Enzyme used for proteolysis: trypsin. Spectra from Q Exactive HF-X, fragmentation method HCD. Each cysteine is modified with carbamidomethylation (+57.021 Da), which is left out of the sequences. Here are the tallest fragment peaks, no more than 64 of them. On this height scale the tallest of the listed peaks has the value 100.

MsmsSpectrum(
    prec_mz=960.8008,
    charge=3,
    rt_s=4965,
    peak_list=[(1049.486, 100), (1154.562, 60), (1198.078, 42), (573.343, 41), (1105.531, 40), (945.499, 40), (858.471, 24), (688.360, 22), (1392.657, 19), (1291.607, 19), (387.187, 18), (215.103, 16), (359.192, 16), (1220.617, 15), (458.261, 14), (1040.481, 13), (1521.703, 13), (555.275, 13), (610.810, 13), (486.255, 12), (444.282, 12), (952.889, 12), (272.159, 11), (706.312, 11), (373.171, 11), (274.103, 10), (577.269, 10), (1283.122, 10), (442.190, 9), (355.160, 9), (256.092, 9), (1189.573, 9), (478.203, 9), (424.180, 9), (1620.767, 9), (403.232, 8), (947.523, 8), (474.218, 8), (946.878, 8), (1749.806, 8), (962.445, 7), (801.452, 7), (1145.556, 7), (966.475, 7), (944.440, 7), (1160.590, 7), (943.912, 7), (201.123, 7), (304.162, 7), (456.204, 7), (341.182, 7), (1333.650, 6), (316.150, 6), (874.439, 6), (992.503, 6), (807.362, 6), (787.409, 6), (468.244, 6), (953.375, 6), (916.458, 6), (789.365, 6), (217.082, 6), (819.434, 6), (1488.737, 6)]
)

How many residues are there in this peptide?
It has 27 residues.

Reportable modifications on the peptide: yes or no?
Modifications to report: none.

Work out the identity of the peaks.
304.162 -> y2, 403.232 -> y3, 573.343 -> y5, 688.360 -> y6, 801.452 -> y7, 858.471 -> y8, 945.499 -> y9, 1105.531 -> y10, 1291.607 -> y11, 1392.657 -> y12, 1521.703 -> y13, 1620.767 -> y14, 1749.806 -> y15, 1049.486 -> y19++, 1154.562 -> y21++, 1198.078 -> y22++, 1283.122 -> y24++, 1333.650 -> y25++, 215.103 -> b2, 316.150 -> b3, 373.171 -> b4, 486.255 -> b5, 1488.737 -> b15, 1040.481 -> b20++, 1145.556 -> y21-H2O++, 1189.573 -> y22-NH3++, 355.160 -> b4-H2O, 468.244 -> b5-H2O, 555.275 -> b6-H2O, 458.261 -> a5, 201.123 -> int. LS, 217.082 -> int. DT, 256.092 -> int. DTG-H2O, 272.159 -> int. TGL, 274.103 -> int. DTG, 359.192 -> int. TGLS, 387.187 -> int. DTGL, 478.203 -> int. PGGHE, 577.269 -> int. PGGHEV

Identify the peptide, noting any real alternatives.
VDTGLSPLPGGHEVETWCSGLDGLVER [almost certain, 99%]

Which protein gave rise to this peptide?
Fructose-bisphosphate aldolase (FBA1, D7FNZ9), residues 142 to 168.

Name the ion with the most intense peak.
The ion y19++ accounts for m/z 1049.486: the last 19 residues (PGGHEVETWCSGLDGLVER), charge 2+.

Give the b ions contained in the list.
b2, b3, b4, b5, b15 and b20.

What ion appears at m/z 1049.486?
The ion y19++ accounts for m/z 1049.486: the last 19 residues (PGGHEVETWCSGLDGLVER), charge 2+.